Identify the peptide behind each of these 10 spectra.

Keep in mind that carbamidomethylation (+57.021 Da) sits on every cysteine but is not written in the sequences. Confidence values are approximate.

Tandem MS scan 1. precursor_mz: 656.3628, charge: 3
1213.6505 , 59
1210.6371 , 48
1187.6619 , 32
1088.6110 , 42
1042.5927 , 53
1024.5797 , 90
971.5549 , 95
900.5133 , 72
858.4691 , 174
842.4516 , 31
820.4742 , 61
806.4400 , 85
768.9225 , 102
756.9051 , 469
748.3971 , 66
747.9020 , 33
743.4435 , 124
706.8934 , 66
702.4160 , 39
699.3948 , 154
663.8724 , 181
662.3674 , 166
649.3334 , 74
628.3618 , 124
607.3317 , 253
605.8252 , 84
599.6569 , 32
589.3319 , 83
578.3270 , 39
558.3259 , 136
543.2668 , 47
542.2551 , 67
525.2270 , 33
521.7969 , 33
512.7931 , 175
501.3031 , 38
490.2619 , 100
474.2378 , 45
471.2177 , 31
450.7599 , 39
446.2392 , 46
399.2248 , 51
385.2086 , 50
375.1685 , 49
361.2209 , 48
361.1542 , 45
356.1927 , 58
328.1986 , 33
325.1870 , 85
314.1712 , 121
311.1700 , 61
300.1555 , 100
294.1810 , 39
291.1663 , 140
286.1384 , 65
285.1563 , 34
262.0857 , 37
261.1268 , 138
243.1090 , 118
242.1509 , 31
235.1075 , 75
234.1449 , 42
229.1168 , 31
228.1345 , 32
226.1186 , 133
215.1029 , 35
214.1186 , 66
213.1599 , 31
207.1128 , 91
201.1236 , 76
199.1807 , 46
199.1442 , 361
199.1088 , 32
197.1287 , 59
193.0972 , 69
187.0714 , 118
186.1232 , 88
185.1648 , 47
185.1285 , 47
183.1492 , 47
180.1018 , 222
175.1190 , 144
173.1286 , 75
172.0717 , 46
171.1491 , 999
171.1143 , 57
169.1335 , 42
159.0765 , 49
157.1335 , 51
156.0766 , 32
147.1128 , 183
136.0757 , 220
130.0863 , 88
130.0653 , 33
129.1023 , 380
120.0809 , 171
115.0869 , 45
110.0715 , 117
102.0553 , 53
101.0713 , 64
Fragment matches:
mz,ion
147.1128,y1 +K
234.1449,y2 +S
291.1663,y3 +G
501.3031,y5 +PI
558.3259,y6 +G
743.4435,y8 +GK
858.4691,y9 +D
971.5549,y10 +I
1042.5927,y11 +A
521.7969,y11^2
1213.6505,y13 +GN
607.3317,y13^2
663.8724,y14^2 +L
699.3948,y15^2 +A
756.9051,y16^2 +D
806.4400,y17^2 +V
129.1023,y1-H2O
130.0863,y1-NH3
242.1509,y5-H2O^2
1024.5797,y11-H2O
512.7931,y11-H2O^2
747.9020,y16-H2O^2
748.3971,y16-NH3^2
243.1090,GNA internal
285.1563,LGN internal
286.1384,VDA internal
300.1555,DAL internal
314.1712,VVD internal
325.1870,GPIG internal
356.1927,ALGN internal
385.2086,VVDA internal
399.2248,VDAL internal
Proposed sequence: (carb)-GRVVDALGNAIDGKGPIGSK - very strong

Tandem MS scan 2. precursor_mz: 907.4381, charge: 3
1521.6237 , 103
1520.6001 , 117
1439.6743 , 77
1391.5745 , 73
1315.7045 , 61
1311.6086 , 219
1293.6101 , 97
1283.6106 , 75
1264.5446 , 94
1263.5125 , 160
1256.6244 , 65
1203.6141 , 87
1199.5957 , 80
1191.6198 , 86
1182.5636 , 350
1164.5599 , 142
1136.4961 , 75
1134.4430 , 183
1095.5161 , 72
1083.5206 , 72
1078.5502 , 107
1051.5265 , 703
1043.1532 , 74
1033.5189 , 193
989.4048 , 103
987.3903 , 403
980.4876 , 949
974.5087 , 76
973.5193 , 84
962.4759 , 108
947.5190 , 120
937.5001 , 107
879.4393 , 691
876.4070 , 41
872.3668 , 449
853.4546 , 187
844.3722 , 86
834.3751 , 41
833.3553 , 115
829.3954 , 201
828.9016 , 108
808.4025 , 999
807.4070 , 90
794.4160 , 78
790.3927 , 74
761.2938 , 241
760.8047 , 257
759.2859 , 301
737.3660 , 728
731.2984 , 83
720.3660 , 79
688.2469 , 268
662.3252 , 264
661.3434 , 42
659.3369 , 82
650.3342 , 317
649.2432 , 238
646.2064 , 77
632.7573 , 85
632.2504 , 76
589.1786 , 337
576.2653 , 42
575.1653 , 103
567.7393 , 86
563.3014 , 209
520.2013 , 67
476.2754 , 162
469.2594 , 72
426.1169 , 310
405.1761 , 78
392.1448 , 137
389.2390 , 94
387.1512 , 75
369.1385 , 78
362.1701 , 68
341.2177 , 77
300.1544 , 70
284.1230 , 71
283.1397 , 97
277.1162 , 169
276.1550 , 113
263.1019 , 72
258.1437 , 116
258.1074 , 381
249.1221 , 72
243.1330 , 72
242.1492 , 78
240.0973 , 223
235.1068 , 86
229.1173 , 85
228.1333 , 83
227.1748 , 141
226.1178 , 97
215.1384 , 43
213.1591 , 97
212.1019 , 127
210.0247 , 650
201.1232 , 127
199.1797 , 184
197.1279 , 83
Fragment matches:
mz,ion
276.1550,y2 +EK
389.2390,y3 +L
476.2754,y4 +S
563.3014,y5 +S
650.3342,y6 +S
737.3660,y7 +S
808.4025,y8 +A
879.4393,y9 +A
980.4876,y10 +T
1051.5265,y11 +A
1182.5636,y12 +M
1311.6086,y13 +E
1439.6743,y14 +Q
258.1437,y2-H2O
790.3927,y8-H2O
962.4759,y10-H2O
1033.5189,y11-H2O
1164.5599,y12-H2O
300.1544,ALD internal
369.1385,EQE-H2O internal
387.1512,EQE internal
392.1448,DFE internal
405.1761,FEQ internal
520.2013,DFEQ internal
Proposed sequence: (ac)-KLCYVALDFEQEMATAASSSSLEK - strong

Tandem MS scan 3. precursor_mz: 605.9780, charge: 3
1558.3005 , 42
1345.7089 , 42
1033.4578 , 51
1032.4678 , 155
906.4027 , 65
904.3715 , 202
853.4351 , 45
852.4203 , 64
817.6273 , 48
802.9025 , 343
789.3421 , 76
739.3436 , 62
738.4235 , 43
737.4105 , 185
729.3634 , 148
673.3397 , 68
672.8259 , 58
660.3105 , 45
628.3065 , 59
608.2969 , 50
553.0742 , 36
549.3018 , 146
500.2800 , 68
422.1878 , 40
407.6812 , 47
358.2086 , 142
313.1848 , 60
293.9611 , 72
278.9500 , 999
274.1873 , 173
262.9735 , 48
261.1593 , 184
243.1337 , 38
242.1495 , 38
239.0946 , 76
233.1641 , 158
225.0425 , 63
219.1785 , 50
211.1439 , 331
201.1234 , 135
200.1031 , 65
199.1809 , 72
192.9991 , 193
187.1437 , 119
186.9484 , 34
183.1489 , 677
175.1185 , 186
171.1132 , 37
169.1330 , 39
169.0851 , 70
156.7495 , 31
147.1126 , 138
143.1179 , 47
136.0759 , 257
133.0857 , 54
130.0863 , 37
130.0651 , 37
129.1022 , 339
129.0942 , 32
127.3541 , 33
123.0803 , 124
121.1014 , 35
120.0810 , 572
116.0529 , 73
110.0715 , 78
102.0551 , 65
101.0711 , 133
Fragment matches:
mz,ion
175.1185,y1 +R
274.1873,y2 +V
500.2800,y4 +PE
660.3105,y5 +C
789.3421,y6 +E
904.3715,y7 +D
1032.4678,y8 +K
672.8259,y11^2 +AQL
729.3634,y12^2 +L
802.9025,y13^2 +F
211.1439,b2 +PL
358.2086,b3 +F
628.3065,y10-H2O^2
183.1489,a2
313.1848,LAQ internal
101.0711,Q immonium
102.0551,E immonium
120.0810,F immonium
Proposed sequence: PLFLAQLKDECPEVR via the M+1 peak - strong

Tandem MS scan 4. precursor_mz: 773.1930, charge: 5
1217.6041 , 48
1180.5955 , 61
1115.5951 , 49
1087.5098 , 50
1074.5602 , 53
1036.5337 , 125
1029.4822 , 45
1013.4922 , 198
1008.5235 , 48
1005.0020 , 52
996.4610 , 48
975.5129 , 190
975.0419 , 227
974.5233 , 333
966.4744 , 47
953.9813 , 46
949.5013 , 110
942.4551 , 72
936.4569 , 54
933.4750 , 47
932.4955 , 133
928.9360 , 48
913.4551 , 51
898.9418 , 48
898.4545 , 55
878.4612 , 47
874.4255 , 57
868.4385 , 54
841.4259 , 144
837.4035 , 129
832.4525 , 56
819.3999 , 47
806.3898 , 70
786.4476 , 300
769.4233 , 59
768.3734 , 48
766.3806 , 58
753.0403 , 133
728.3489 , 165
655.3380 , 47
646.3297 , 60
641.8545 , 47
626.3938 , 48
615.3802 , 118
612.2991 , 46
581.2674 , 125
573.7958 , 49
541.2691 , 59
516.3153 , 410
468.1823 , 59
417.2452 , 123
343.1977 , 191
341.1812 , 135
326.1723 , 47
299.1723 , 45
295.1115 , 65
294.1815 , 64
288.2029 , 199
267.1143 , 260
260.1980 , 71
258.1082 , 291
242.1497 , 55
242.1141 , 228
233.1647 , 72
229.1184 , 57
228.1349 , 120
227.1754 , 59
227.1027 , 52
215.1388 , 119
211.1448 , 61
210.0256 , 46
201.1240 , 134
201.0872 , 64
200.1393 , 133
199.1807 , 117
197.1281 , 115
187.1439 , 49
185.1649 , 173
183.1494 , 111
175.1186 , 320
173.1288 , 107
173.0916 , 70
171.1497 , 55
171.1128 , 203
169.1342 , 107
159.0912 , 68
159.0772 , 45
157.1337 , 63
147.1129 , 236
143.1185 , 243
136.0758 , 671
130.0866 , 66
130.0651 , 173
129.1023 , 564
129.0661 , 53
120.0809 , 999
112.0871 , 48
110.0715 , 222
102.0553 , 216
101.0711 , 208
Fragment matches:
mz,ion
175.1186,y1 +R
288.2029,y2 +L
417.2452,y3 +E
516.3153,y4 +V
615.3802,y5 +V
786.4476,y7 +GN
949.5013,y8 +Y
1036.5337,y9 +S
468.1823,b4
581.2674,b5 +L
728.3489,b6 +F
841.4259,b7 +I
898.4545,b8 +G
942.4551,b24^3
769.4233,y7-NH3
932.4955,y8-NH3
573.7958,y10-H2O^2
343.1977,VDK internal
101.0711,Q immonium
102.0553,E immonium
110.0715,H immonium
112.0871,R-NH3 immonium
120.0809,F immonium
136.0758,Y immonium
Proposed sequence: DSHQLFIGNLPHEVDKSELKDFFQSYGNVVELR via the M+1 peak - strong

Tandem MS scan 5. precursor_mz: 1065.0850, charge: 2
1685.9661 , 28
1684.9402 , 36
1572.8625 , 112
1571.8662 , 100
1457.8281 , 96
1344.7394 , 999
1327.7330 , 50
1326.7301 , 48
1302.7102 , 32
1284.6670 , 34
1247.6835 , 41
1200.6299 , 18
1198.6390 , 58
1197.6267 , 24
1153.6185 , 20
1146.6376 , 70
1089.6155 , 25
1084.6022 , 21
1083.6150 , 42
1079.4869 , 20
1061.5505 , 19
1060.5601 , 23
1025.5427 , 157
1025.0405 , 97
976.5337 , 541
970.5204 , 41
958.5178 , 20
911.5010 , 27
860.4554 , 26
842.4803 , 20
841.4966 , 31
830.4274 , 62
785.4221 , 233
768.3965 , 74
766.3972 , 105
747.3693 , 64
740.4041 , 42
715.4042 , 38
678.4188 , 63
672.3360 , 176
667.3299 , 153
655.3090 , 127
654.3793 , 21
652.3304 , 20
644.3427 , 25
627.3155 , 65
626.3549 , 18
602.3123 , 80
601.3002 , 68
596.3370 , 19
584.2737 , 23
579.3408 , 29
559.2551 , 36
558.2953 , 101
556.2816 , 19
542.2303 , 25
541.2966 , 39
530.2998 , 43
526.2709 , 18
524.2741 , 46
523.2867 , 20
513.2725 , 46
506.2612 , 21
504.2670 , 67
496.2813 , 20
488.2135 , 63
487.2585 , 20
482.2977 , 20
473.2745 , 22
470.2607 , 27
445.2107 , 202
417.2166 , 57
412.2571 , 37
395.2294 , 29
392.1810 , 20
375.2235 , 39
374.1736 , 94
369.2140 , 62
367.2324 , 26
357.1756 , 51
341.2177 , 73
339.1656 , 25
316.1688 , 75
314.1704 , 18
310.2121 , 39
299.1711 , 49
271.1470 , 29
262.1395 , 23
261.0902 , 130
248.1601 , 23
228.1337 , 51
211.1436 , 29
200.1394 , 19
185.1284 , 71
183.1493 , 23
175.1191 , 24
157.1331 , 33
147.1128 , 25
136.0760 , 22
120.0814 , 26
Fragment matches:
mz,ion
147.1128,y1 +K
262.1395,y2 +N(deam)
375.2235,y3 +L
504.2670,y4 +E
667.3299,y5 +Y
766.3972,y6 +V
976.5337,y8 +PI
1089.6155,y9 +I
1146.6376,y10 +G
1247.6835,y11 +T
1344.7394,y12 +P
1457.8281,y13 +L
1571.8662,y14 +N
1684.9402,y15 +L
185.1284,b2 +AI
316.1688,b3 +M
445.2107,b4 +E
558.2953,b5 +L
672.3360,b6 +N
785.4221,b7 +L
1153.6185,b11
958.5178,y8-H2O
1326.7301,y12-H2O
655.3090,b6-NH3
768.3965,b7-NH3
157.1331,a2
417.2166,a4
530.2998,a5
644.3427,a6
183.1493,LP-CO internal
200.1394,LN-CO internal
211.1436,LP internal
228.1337,LN internal
261.0902,ME internal
310.2121,PIV internal
339.1656,ELN-H2O internal
341.2177,LNL internal
357.1756,ELN internal
369.2140,LPTG internal
374.1736,IME internal
392.1810,VYE internal
470.2607,ELNL internal
473.2745,PIVY internal
487.2585,IMEL internal
488.2135,MELN internal
715.4042,PIVYEL internal
136.0760,Y immonium
1327.7330,y12-H2O 13C
1572.8625,y14 13C
Proposed sequence: AIMELNLPTGIPIVYELN(deam)K - very strong

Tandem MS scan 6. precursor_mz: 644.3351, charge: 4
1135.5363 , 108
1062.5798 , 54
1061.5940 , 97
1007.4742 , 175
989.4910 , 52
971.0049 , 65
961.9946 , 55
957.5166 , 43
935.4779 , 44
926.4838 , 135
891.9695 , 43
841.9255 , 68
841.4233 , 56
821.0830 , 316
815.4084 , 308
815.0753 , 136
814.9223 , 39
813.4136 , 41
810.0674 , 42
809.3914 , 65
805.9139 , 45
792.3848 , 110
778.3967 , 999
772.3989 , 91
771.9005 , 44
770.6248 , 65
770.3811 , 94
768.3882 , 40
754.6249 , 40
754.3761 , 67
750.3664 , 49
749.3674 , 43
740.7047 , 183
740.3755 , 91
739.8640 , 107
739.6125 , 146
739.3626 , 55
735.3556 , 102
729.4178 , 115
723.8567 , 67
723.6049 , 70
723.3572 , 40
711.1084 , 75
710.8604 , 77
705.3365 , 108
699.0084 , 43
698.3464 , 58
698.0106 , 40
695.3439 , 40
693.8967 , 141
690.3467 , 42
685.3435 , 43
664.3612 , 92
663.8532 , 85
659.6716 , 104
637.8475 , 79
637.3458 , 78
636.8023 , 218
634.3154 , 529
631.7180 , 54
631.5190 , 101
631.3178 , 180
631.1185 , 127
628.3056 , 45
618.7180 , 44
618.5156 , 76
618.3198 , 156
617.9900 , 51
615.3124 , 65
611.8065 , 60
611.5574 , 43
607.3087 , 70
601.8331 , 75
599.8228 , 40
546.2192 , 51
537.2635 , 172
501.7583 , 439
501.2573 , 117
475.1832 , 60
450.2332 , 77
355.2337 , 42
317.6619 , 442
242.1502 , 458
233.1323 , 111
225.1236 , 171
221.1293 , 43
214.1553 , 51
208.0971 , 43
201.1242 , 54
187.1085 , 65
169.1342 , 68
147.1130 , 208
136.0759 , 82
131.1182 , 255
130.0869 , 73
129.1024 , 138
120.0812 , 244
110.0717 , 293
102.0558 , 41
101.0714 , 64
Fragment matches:
mz,ion
450.2332,y4
537.2635,y5 +S
634.3154,y6 +P
317.6619,y6^2
792.3848,y8 +SA
1007.4742,y11 +GSA
1135.5363,y12 +Q
636.8023,y13^2 +H
705.3365,y14^2 +H
659.6716,y20^3
698.0106,y21^3 +D
740.7047,y22^3 +Q
778.3967,y23^3 +L
821.0830,y24^3 +Q
242.1502,b2 +IQ
355.2337,b3 +L
891.9695,b17^2
935.4779,b18^2 +S
971.0049,b19^2 +A
225.1236,b2-NH3
926.4838,b18-H2O^2
961.9946,b19-H2O^2
214.1553,a2
101.0714,Q immonium
110.0717,H immonium
698.3464,y21^3 13C
Proposed sequence: IQLQDAGRLAVHHQGSASAPSTSRS - very strong

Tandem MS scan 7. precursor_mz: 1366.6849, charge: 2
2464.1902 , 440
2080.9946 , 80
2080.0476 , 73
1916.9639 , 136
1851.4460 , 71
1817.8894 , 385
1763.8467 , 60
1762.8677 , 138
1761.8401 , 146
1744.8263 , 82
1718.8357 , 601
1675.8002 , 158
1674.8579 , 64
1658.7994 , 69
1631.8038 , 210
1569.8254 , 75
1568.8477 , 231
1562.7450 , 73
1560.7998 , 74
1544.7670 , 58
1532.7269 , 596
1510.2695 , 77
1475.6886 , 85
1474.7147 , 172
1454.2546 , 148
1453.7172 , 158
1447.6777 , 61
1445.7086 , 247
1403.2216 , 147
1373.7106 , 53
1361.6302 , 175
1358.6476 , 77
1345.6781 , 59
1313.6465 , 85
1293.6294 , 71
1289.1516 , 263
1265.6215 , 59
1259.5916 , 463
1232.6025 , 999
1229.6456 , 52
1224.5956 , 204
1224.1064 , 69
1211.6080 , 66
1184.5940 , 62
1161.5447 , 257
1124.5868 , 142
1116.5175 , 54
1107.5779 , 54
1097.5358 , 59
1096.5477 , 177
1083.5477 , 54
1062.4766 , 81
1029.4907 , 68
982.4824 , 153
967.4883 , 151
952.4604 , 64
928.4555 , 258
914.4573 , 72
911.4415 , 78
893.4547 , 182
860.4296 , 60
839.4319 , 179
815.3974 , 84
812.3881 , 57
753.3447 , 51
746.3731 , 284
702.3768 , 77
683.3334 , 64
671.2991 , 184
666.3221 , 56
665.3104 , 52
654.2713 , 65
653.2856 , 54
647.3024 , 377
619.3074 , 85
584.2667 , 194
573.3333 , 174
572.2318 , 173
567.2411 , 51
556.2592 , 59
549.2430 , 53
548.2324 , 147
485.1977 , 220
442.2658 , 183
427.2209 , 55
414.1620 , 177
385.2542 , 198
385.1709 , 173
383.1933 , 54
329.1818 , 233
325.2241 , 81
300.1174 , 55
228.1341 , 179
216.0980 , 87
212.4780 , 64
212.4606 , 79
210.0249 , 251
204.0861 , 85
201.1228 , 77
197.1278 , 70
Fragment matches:
mz,ion
385.2542,y3 +PLR
573.3333,y5 +ST
702.3768,y6 +E
839.4319,y7 +H
967.4883,y8 +Q
1096.5477,y9 +E
1259.5916,y10 +Y
1358.6476,y11 +V
1445.7086,y12 +S
1532.7269,y13 +S
1631.8038,y14 +V
1718.8357,y15 +S
1817.8894,y16 +V
1916.9639,y17 +V
2080.0476,y18 +Y
2464.1902,y22
1232.6025,y22^2
1289.1516,y23^2 +L
1224.1064,y22-NH3^2
385.1709,PGTE internal
548.2324,PGTEY internal
647.3024,PGTEYV internal
Proposed sequence: (ac)-LLPGTEYVVSVSSVYEQHESTPLR - very strong

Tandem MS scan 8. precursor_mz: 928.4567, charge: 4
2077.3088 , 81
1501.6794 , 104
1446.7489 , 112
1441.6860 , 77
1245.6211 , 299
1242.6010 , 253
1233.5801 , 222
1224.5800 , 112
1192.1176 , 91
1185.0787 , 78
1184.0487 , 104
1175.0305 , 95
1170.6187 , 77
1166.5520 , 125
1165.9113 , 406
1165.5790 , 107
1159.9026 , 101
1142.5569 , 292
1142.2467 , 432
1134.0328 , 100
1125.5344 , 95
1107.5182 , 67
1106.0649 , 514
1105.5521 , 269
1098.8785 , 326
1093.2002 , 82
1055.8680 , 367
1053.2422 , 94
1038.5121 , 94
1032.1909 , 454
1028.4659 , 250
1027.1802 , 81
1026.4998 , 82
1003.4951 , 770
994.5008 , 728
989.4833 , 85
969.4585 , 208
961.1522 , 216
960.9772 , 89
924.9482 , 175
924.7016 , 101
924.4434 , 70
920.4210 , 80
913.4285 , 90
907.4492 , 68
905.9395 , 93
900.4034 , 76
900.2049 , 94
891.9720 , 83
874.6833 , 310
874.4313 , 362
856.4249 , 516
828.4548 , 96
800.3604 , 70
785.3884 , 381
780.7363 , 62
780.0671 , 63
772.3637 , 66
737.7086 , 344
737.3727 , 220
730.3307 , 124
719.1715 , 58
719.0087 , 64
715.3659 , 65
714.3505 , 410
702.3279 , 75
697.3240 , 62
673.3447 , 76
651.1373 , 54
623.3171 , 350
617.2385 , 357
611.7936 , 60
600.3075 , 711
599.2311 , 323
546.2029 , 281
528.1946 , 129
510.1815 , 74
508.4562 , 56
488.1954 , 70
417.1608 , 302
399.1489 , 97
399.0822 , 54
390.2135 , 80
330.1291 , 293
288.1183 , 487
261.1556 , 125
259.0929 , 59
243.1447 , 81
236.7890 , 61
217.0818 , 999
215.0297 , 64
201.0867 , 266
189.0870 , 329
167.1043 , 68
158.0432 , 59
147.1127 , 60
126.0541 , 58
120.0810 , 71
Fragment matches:
mz,ion
261.1556,y2 +KN
714.3505,y6
1245.6211,y11
623.3171,y11^2
828.4548,y15^2
1105.5521,y21^2
737.3727,y21^3
780.0671,y22^3 +K
994.5008,y28^3
1055.8680,y30^3 +AI
1098.8785,y31^3 +E
1165.5790,y33^3 +AE
874.4313,y33^4
217.0818,b2 +SE
288.1183,b3 +A
417.1608,b4 +E
546.2029,b5 +E
617.2385,b6 +A
730.3307,b7 +I
1501.6794,b14
920.4210,b18^2
1028.4659,b20^2 +SE
1184.0487,b23^2 +PIT
1233.5801,b24^2 +V
1032.1909,b30^3
243.1447,y2-H2O
697.3240,y6-NH3
399.1489,b4-H2O
528.1946,b5-H2O
599.2311,b6-H2O
900.4034,b9-H2O
1175.0305,b23-H2O^2
1224.5800,b24-H2O^2
189.0870,a2
702.3279,a7
201.0867,EA internal
259.0929,EE internal
330.1291,EAE internal
120.0810,F immonium
737.7086,y21^3 13C
874.6833,y33^4 13C
1165.9113,y33^3 13C
Proposed sequence: SEAEEAITSFNGHKPPGSSEPITVKFAANPNQNKN - strong

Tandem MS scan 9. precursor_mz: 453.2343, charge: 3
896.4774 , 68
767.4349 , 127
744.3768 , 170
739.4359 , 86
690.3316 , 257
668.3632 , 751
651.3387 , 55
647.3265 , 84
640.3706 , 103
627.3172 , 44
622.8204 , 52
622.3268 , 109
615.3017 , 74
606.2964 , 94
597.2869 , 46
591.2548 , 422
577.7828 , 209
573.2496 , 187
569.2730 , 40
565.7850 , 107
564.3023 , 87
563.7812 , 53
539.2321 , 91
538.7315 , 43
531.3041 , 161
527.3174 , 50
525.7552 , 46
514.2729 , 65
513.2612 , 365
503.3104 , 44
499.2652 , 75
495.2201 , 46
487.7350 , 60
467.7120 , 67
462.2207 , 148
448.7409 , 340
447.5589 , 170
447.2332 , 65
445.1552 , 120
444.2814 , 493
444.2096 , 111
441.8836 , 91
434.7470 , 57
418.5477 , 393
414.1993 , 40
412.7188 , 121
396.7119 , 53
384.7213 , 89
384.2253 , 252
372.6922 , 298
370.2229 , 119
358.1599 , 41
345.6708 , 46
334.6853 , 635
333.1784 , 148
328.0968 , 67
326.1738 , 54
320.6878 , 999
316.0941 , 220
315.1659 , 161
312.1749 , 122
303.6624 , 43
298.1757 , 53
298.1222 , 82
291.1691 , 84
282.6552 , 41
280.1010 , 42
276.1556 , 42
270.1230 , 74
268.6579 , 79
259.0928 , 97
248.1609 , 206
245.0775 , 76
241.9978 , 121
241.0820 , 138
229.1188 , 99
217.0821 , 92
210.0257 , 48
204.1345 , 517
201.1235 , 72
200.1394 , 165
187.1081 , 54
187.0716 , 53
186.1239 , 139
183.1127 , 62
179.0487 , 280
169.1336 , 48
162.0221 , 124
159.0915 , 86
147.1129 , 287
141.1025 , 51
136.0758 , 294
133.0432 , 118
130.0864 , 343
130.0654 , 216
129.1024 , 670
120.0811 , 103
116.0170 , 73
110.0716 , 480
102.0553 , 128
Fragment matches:
mz,ion
147.1129,y1 +K
204.1345,y2 +G
333.1784,y3 +E
462.2207,y4 +E
690.3316,y6 +VE
345.6708,y6^2
414.1993,y7^2 +H
487.7350,y8^2 +F
565.7850,y9^2 +R
622.3268,y10^2 +L
531.3041,b4
668.3632,b5 +H
334.6853,b5^2
767.4349,b6 +V
384.2253,b6^2
896.4774,b7 +E
448.7409,b7^2
513.2612,b8^2 +E
577.7828,b9^2 +E
606.2964,b10^2 +G
129.1024,y1-H2O
130.0864,y1-NH3
186.1239,y2-H2O
187.1081,y2-NH3
315.1659,y3-H2O
444.2096,y4-H2O
573.2496,y5-H2O
514.2729,b4-NH3
651.3387,b5-NH3
326.1738,b5-NH3^2
569.2730,b9-NH3^2
597.2869,b10-H2O^2
200.1394,a2
503.3104,a4
640.3706,a5
739.4359,a6
447.2332,parent-H2O^3
447.5589,parent-NH3^3
187.0716,EG internal
201.1235,VE-CO internal
229.1188,VE internal
241.0820,EE-H2O internal
259.0928,EE internal
358.1599,VEE internal
445.1552,EEEG internal
495.2201,HVEE internal
102.0553,E immonium
110.0716,H immonium
120.0811,F immonium
Proposed sequence: NLRFHVEEEGK - very strong

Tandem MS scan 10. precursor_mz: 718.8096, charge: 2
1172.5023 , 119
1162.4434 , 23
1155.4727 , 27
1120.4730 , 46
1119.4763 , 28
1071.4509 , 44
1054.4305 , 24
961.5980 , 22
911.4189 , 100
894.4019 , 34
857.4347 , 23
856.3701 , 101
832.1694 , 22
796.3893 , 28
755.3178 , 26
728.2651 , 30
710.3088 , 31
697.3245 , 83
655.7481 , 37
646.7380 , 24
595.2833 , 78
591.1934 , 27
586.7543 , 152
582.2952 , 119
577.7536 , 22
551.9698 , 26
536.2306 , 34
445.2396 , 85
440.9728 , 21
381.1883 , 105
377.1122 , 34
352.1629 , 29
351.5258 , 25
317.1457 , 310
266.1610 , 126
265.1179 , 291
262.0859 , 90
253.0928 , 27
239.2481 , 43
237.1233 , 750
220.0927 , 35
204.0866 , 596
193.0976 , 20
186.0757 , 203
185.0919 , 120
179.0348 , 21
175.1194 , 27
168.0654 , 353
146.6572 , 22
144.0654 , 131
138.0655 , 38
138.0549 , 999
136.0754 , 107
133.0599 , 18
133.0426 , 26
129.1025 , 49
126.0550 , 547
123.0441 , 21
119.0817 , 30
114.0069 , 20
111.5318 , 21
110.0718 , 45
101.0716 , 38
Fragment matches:
mz,ion
133.0599,y1 +N
220.0927,y2 +S
317.1457,y3 +P
445.2396,y4 +K
582.2952,y5 +H
697.3245,y6 +D
796.3893,y7 +V
911.4189,y8 +N(deam)
1071.4509,y9 +C
536.2306,y9^2
1172.5023,y10 +T
586.7543,y10^2
265.1179,b2 +TY
1120.4730,b9
894.4019,y8-NH3
1054.4305,y9-NH3
1155.4727,y10-NH3
577.7536,y10-H2O^2
237.1233,a2
352.1629,VDH internal
377.1122,TCN(deam) internal
381.1883,DHK internal
110.0718,H immonium
133.0426,C(cam) immonium
136.0754,Y immonium
Proposed sequence: TYTCN(deam)VDHKPSN - very strong

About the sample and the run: The sample comes from Homo sapiens. Tandem mass spectra were obtained by HCD.